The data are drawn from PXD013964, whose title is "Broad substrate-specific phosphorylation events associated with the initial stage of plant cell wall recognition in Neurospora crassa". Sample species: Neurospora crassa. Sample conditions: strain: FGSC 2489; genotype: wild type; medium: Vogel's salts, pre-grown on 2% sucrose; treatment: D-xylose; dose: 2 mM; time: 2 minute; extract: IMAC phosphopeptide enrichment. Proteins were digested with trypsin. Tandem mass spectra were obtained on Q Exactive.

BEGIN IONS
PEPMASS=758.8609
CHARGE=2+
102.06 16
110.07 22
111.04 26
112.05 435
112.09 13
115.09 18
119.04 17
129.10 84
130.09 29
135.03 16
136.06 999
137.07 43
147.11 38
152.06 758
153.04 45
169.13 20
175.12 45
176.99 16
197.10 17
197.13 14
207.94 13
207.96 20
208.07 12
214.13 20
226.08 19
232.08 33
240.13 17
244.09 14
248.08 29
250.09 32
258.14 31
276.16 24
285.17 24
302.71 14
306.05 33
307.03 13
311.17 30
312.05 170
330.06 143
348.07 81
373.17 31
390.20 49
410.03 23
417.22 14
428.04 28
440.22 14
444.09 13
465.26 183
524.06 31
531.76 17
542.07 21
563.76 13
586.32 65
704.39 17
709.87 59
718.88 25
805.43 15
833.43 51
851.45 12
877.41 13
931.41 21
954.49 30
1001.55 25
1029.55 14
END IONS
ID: GRAPT[Phospho]PAAEPVNEK (confidence 0.99)
PTMs: phosphorylation on T5
Molecular formula: C61H102N19O24P
Theoretical neutral mass: 1515.7083 Da
Matched intensity: 20%
Bonds covered: 7 of 13
Protein: CENP-C homolog (cen-c, Q7RV28)
Location: 406-419
Order not shown by the fragments: G1-R2, P4-T5, P6-E9, P10-V11
Fragment assignments: [(102.06, "Imm-E"), (112.09, "Imm-R-NH3"), (129.10, "y1-H2O"), (130.09, "y1-NH3"), (147.11, "y1"), (197.10, "b2-NH3"), (214.13, "b2"), (258.14, "y2-H2O"), (276.16, "y2"), (285.17, "b3"), (373.17, "y3-NH3"), (390.20, "y3"), (417.22, "b9-H3PO4^2"), (465.26, "b5-H3PO4"), (586.32, "y5"), (704.39, "b8-H3PO4"), (709.87, "parent-H3PO4^2"), (833.43, "b9-H3PO4"), (931.41, "b9"), (954.49, "y9"), (1029.55, "b11-H3PO4")]